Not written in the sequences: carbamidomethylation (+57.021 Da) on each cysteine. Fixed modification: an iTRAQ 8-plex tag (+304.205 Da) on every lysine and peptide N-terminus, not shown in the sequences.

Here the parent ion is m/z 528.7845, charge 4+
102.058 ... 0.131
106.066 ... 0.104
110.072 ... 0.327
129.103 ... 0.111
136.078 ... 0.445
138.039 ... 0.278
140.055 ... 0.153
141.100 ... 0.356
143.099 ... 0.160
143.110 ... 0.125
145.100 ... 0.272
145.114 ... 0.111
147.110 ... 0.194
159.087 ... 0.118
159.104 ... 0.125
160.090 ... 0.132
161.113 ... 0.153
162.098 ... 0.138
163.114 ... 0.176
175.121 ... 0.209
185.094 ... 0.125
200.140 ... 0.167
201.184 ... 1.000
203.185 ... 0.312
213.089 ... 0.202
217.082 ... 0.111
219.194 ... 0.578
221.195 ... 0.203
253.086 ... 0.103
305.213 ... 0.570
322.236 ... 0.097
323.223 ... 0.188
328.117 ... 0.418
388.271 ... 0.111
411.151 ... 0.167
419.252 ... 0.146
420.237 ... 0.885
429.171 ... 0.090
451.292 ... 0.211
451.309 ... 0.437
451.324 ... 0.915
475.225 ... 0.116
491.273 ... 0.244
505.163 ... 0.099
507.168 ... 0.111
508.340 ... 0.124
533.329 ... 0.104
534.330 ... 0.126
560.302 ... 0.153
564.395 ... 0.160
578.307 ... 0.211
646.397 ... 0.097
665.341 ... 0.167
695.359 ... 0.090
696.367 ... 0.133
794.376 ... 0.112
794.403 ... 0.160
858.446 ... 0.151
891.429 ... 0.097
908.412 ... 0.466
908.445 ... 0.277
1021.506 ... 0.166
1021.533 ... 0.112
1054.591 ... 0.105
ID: DASSENIVPDDTIK [99%]
PTMs: only the fixed ones
Explained intensity: 28%
Bond coverage: 9 of 13
Protein's organism: Arachis hypogaea
Order not shown by the fragments: V8-T12
Ions assigned:
- tag ion, 305.213
- b1, 420.237
- y1, 451.324
- b2, 491.273
- b3-H2O, 560.302
- y2, 564.395
- b3, 578.307
- b4, 665.341
- b5, 794.376
- b6, 908.412
- b7, 1021.506

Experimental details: Derived from Arachis hypogaea. Sample conditions: run type: fraction series; material: shell; extract: high-pH reversed-phase peptide fraction; itraq channels: mixed treatment conditions. The protease here was trypsin. Acquisition instrument: TripleTOF 5600.